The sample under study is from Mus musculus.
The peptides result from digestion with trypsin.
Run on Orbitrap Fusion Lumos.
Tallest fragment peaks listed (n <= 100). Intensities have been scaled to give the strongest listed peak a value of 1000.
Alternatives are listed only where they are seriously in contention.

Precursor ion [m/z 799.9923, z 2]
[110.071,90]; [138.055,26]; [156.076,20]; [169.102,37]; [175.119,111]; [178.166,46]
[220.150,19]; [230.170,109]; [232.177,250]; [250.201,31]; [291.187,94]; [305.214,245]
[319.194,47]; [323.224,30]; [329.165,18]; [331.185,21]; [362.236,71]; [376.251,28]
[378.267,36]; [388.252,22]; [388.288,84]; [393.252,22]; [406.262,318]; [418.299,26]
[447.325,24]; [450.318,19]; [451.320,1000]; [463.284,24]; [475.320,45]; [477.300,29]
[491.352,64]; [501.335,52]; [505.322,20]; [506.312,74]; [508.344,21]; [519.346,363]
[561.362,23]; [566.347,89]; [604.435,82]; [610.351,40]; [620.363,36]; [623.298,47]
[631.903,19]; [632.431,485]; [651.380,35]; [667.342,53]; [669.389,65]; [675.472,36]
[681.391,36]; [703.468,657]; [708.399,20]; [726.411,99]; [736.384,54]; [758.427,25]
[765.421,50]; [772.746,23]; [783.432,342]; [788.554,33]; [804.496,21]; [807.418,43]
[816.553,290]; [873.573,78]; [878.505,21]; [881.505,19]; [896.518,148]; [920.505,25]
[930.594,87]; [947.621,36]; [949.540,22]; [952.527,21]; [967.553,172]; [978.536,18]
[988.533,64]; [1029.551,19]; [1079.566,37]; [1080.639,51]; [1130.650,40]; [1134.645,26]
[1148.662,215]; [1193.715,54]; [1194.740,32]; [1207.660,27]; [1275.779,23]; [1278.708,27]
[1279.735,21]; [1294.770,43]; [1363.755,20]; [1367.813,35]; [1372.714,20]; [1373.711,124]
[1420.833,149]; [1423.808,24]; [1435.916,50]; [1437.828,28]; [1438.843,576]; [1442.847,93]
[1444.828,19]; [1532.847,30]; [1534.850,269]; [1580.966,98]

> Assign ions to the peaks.
y1 +K[+304.2071] (451.320), y2 +W[+31.9898] (669.389), y3 +G (726.411), y4 +G (783.432), y5 +I (896.518), y6 +A (967.553), y7 +L (1080.639), y8 +L (1193.715), b1 +[+304.2071]-T (406.262), b2 +L (519.346), b3 +L (632.431), b4 +A (703.468), b5 +I (816.553), b6 +G (873.573), b7 +G (930.594), b8 +W[+31.9898] (1148.662), y2-H2O (651.380), y3-H2O (708.399), y4-H2O (765.421), b2-H2O (501.335), b8-H2O (1130.650), a1 (378.267), a2 (491.352), a3 (604.435), a4 (675.472), a5 (788.554), intact tag (305.214)

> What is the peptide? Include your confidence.
1. [+304.2071]-TLLAIGGW[+31.9898]K[+304.2071] (prob. 90%)